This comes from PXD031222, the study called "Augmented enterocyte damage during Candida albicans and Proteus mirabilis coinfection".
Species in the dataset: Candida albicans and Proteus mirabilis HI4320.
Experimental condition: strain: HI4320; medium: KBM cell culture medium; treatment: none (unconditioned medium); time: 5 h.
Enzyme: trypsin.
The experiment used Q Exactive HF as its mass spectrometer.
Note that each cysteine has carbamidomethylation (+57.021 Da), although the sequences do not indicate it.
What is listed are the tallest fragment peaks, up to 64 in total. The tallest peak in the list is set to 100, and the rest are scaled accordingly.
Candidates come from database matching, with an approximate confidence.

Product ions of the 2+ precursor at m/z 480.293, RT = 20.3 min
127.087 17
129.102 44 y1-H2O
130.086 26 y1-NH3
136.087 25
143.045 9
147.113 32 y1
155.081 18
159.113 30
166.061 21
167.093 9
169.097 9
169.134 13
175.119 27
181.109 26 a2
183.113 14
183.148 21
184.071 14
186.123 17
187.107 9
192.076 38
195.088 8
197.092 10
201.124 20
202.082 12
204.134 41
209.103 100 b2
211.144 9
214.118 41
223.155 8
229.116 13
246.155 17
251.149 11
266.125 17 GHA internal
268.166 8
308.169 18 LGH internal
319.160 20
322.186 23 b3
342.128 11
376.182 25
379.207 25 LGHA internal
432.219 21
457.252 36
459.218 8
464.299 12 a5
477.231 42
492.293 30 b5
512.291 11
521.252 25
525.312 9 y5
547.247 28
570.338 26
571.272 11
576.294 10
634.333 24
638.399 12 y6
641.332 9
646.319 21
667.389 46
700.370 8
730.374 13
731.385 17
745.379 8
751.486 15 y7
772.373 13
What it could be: {"AHLLGHAIK": 0.98}
Mods: none; Chemical formula: C44H74N14O10; Theoretical neutral mass: 958.5712 Da; Bonds covered: 5 of 8; Protein: Threonine--tRNA ligase (thrS, B4ETK6); Position in protein: 76-84; Precursor neutral mass: 958.571 Da; Termini: one end was not made by the enzyme